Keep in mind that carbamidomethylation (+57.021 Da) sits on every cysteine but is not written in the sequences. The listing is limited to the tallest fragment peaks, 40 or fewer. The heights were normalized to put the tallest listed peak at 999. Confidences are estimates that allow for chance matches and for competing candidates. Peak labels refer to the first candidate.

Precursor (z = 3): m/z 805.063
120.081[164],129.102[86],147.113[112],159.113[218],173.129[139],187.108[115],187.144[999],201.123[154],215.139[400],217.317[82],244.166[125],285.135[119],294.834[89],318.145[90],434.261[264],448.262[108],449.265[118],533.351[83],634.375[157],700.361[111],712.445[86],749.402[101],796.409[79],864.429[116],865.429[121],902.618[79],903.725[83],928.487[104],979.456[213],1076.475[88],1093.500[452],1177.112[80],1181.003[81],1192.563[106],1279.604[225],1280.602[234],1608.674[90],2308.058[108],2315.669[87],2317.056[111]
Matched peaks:
y1: 147.11
y4: 434.26
y6: 634.38
y7: 749.40
y8: 864.43
y9: 979.46
y10: 1093.50
y11: 1192.56
y12: 1279.60
b2: 215.14
b5: 700.36
y1-H2O: 129.10
y10-NH3: 1076.48
a2: 187.14
internal-VS-CO: 159.11
internal-TV-CO: 173.13
internal-VS: 187.11
internal-TV: 201.12
Imm-F: 120.08
y8 iso1: 865.43
y12 iso1: 1280.60
Peptide: TLDQK[GG]SFTVSVNDDDSISTVK
Estimated confidence: very high, 99%
Lower-ranked matches: nothing close
Formula: C101H165N27O41
Calculated monoisotopic mass: 2412.1656 Da
Share of listed intensity explained: 72%
Cleavages seen: 11 of 20
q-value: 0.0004
Protein match: UV excision repair protein RAD23 (A0A0F7SH83)

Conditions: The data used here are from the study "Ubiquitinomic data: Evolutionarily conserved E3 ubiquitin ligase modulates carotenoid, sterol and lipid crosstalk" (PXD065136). Organism: Phaffia rhodozyma. Enzymatic digestion was performed using trypsin. Spectra from Q Exactive HF-X, fragmentation method HCD.